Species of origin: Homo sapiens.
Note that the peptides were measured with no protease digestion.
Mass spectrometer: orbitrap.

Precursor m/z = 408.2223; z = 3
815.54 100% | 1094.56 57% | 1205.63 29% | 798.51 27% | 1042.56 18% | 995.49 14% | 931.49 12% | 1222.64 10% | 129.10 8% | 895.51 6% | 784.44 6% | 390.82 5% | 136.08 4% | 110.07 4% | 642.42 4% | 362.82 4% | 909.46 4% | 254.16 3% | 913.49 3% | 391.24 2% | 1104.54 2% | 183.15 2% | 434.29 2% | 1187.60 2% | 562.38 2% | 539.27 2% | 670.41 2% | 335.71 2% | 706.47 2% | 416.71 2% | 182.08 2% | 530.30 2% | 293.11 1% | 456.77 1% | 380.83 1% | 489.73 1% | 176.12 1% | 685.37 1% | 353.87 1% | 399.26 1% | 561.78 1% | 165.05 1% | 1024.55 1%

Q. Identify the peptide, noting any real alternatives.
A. KVKRERDEY
Confidence: confident, 99%
Alternative assignments: none

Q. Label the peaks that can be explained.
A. {"y8": 1094.56, "y7": 995.49, "b7-NH3": 895.51, "Y immonium": 136.08, "y8-NH3^2+": 539.27, "y1": 182.08, "y2-H2O": 293.11, "b7^2+": 456.77, "y7-NH3^2+": 489.73, "b6^2+": 399.26, "b8-NH3": 1024.55}

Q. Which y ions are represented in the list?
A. y1, y7 and y8.

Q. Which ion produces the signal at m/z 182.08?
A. m/z 182.08 is due to y1, that is, the last residue (Y), charge 1+.

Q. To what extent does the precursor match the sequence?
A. The mass error is -1.2 ppm, as the calculated m/z is 408.2228.

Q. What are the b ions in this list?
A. b6 and b7.